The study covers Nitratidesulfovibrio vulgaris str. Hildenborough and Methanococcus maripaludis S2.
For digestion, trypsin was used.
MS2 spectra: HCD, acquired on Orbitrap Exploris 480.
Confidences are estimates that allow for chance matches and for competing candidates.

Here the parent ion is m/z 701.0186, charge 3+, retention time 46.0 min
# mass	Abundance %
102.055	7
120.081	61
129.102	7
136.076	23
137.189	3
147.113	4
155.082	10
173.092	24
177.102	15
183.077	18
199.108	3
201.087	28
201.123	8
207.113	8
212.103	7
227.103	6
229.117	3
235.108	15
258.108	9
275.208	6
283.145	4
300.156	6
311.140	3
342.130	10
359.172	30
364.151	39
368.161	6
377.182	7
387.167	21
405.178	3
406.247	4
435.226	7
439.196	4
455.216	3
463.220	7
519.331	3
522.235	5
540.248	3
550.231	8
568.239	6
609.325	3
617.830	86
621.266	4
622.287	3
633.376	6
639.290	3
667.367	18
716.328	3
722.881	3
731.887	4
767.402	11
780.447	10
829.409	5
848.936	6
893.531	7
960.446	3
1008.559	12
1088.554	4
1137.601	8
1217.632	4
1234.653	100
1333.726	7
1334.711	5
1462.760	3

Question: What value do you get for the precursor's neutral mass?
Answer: M = (m/z − 1.00728) × 3 = 2100.034 Da.

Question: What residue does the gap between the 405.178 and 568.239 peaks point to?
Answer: The gap is 163.061, which matches tyrosine (Y), residue mass 163.063.

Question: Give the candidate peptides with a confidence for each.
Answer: {"EAGFYAEVPEDLFNLMKK": "secure"}

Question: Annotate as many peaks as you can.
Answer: 102.055 a1; 120.081 imm(F); 129.102 y1-H2O; 136.076 imm(Y); 147.113 y1; 173.092 a2; 183.077 b2-H2O; 199.108 PE-CO internal; 201.087 b2; 201.123 EV-CO internal; 207.113 YA-CO internal; 227.103 PE internal; 229.117 EV internal; 235.108 YA internal; 258.108 b3; 275.208 y2; 283.145 FY-CO internal; 300.156 AEV internal; 311.140 FY internal; 342.130 PED internal; 364.151 YAE internal; 368.161 GFY internal; 377.182 a4; 387.167 b4-H2O; 405.178 b4; 406.247 y3; 439.196 AGFY internal; 455.216 EVPE internal; 463.220 YAEV internal; 519.331 y4; 540.248 a5; 550.231 b5-H2O; 568.239 b5; 617.830 y10²⁺; 621.266 b6-H2O; 633.376 y5; 667.367 y11²⁺; 716.328 PEDLFN internal; 722.881 y12-H2O²⁺; 731.887 y12²⁺; 767.402 y13²⁺; 780.447 y6; 848.936 y14²⁺; 893.531 y7; 1008.559 y8; 1137.601 y9; 1217.632 y10-NH3; 1234.653 y10; 1333.726 y11; 1462.760 y12

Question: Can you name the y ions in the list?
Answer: y1, y2, y3, y4, y5, y6, y7, y8, y9, y10, y11, y12, y13 and y14.

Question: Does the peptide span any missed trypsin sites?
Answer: 1 (after K17).

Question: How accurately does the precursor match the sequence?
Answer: The m/z should be 701.0152 in theory, so the error is +4.8 ppm.

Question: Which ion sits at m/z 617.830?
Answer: That's y10²⁺ at m/z 617.830, in other words the last 10 residues (PEDLFNLMKK), charge 2+.